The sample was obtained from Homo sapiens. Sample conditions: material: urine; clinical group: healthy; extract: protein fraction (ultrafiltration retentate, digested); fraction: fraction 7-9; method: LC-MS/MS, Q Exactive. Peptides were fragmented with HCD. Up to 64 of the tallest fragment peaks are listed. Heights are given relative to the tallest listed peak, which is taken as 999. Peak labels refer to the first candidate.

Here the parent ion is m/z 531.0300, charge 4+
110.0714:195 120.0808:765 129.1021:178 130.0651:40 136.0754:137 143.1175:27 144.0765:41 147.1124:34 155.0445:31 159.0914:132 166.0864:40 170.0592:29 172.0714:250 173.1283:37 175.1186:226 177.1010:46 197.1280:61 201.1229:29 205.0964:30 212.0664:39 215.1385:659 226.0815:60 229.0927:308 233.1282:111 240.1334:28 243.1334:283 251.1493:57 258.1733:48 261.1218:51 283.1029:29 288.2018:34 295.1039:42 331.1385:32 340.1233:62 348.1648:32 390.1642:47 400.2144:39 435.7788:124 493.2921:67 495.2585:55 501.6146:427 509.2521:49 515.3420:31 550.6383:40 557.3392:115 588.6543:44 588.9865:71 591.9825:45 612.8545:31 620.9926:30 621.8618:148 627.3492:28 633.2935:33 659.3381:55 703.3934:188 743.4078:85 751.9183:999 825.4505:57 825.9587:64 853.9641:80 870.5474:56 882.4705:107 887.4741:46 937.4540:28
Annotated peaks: 175.1186 -> y1 +R, 515.3420 -> y4 +AIR, 258.1733 -> y4^2, 870.5474 -> y7 +LIE, 435.7788 -> y7^2, 493.2921 -> y8^2 +D, 557.3392 -> y9^2 +K, 621.8618 -> y10^2 +E, 703.3934 -> y11^2 +Y, 751.9183 -> y12^2 +P, 501.6146 -> y12^3, 825.4505 -> y13^2 +F, 550.6383 -> y13^3, 853.9641 -> y14^2 +G, 882.4705 -> y15^2 +G, 588.6543 -> y15^3, 243.1334 -> b2 +LE, 627.3492 -> y5-NH3, 612.8545 -> y10-H2O^2, 743.4078 -> y12-NH3^2, 215.1385 -> a2, 177.1010 -> internal-GF-CO, 205.0964 -> internal-GF, 233.1282 -> internal-PY-CO, 261.1218 -> internal-PY, 390.1642 -> internal-PYE, 120.0808 -> imm F, 136.0754 -> imm Y, 588.9865 -> y15^3 M+1, 825.9587 -> y13^2 M+1
Candidates:
1. LEN[+0.9840]GGFPYEKDLIEAIRR | 98%
Molecular formula: C95H149N25O30; Precursor error: +0.3 ppm; Protein's organism: Homo sapiens; Observed mass: 2120.091 Da; Order not fixed by the main ion series: L1-E2, L12-E14, A15-R17